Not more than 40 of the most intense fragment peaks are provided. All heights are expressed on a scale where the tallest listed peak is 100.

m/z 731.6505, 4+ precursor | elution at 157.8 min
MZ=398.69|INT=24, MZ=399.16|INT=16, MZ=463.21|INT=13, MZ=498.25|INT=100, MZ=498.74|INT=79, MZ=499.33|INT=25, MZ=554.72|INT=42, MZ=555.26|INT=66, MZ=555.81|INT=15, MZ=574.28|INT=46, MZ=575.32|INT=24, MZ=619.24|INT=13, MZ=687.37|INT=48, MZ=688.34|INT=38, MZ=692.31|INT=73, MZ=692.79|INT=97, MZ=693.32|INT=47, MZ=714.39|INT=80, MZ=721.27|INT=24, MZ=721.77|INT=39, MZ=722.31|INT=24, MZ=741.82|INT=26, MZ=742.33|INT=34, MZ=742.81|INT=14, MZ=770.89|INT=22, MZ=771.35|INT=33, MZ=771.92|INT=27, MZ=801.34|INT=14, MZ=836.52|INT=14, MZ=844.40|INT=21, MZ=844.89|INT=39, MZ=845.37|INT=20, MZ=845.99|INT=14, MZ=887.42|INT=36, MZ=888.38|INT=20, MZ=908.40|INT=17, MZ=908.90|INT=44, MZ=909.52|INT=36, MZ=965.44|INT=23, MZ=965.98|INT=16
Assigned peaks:
574.28 → y5
687.37 → y6
887.42 → y8
721.77 → y13++
771.35 → y14++
844.89 → y15++
908.90 → y16++
965.44 → y17++
888.38 → y8 M+1
Sequence: [TMTpro]-TATFAQALQFVPETQVSLLDNGLR
Confidence: fairly high
Modifications: a TMTpro tag on the N-terminus
Molecular formula: C125[13C]7H212N32[15N]2O40
Error: -1.6 ppm
Intensity explained: 23%
Protein: Cytochrome b-c1 complex subunit 1, mitochondrial (UQCRC1, P31930)
Termini: one end was not made by the enzyme

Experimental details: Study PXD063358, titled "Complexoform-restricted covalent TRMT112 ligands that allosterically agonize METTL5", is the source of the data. Source organism: Homo sapiens. Recorded for this sample: strain: Ramos; material: cells; extract: streptavidin enrichment of probe-labelled proteins (protein-directed ABPP); method: TMT multiplex, MS3, Orbitrap; multiplexed conditions: DMSO or competitors FWG-1A, FWG-1B, FWG-2A, FWG-2B (50 µM, 3 h) followed by alkyne probes FWG-3A, FWG-3B, FWG-4A, FWG-4B (10 µM, 1 h); fraction: 09. The digesting enzyme was trypsin. The fragments were produced by CID. Fragments were measured at unit resolution, so match them within 0.5 m/z.